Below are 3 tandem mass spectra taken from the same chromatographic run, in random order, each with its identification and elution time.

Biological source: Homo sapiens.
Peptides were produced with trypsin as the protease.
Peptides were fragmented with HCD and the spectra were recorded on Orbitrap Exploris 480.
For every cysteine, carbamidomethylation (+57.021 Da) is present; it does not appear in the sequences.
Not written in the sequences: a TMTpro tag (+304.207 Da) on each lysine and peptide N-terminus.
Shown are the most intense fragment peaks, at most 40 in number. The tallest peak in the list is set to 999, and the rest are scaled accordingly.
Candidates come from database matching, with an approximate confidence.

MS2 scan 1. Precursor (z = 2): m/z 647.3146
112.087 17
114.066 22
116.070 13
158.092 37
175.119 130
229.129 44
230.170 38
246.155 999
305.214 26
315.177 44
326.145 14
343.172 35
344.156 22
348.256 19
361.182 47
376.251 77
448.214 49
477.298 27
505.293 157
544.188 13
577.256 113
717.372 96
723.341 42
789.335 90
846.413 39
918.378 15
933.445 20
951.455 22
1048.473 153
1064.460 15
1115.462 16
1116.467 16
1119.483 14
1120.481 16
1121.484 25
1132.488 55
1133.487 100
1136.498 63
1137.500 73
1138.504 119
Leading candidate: AEPDESN[Deamidated]AR (almost certain, 99%)
Fragment annotation: 175.119 [y1]; 246.155 [y2]; 361.182 [y3]; 448.214 [y4]; 577.256 [y5]; 789.335 [y7]; 918.378 [y8]; 376.251 [b1]; 505.293 [b2]; 717.372 [b4]; 846.413 [b5]; 933.445 [b6]; 1048.473 [b7]; 158.092 [y1-NH3]; 229.129 [y2-NH3]; 343.172 [y3-H2O]; 344.156 [y3-NH3]; 348.256 [a1]; 477.298 [a2]; 544.188 [int. PDESN[Deamidated]]; 112.087 [imm R-NH3]; 305.214 [whole tag]
Elution time: 23.5 minutes

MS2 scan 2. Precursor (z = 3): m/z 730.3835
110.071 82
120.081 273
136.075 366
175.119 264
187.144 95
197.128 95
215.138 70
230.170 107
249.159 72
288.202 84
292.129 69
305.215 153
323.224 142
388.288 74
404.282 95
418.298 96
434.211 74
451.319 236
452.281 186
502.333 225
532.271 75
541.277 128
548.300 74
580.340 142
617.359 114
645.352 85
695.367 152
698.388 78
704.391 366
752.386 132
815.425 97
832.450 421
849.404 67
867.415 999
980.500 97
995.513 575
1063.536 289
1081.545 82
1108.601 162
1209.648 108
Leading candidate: FQDGDLTLYQSN[Deamidated]TILR (almost certain, 99%)
Fragment annotation: 175.119 [y1]; 288.202 [y2]; 502.333 [y4]; 617.359 [y5]; 704.391 [y6]; 832.450 [y7]; 995.513 [y8]; 1108.601 [y9]; 1209.648 [y10]; 452.281 [b1]; 580.340 [b2]; 695.367 [b3]; 752.386 [b4]; 867.415 [b5]; 980.500 [b6]; 1081.545 [b7]; 815.425 [y7-NH3]; 849.404 [b5-H2O]; 1063.536 [b7-H2O]; 187.144 [int. LT-CO]; 197.128 [int. LT-H2O]; 215.138 [int. LT]; 292.129 [int. YQ]; 120.081 [imm F]; 136.075 [imm Y]; 305.215 [whole tag]
Elution time: 94.9 minutes

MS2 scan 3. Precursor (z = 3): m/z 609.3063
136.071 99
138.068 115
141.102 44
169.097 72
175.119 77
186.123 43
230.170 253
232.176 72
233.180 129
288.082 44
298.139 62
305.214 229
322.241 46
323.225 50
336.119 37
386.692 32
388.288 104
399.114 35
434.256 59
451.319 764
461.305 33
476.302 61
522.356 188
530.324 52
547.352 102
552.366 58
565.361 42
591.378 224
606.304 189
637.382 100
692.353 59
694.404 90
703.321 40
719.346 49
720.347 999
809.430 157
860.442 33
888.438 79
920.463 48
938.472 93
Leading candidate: EGN[Deamidated]NPAEN[Deamidated]GDAK (highly likely, 95%)
Fragment annotation: 451.319 [y1]; 522.356 [y2]; 637.382 [y3]; 694.404 [y4]; 809.430 [y5]; 938.472 [y6]; 434.256 [b1]; 606.304 [b3]; 720.347 [b4]; 888.438 [b6]; 920.463 [y6-H2O]; 703.321 [b4-NH3]; 692.353 [a4]; 860.442 [a6]; 141.102 [int. PA-CO]; 169.097 [int. PA]; 288.082 [int. N[Deamidated]GD]; 298.139 [int. PAE]; 305.214 [whole tag]
Elution time: 38.2 minutes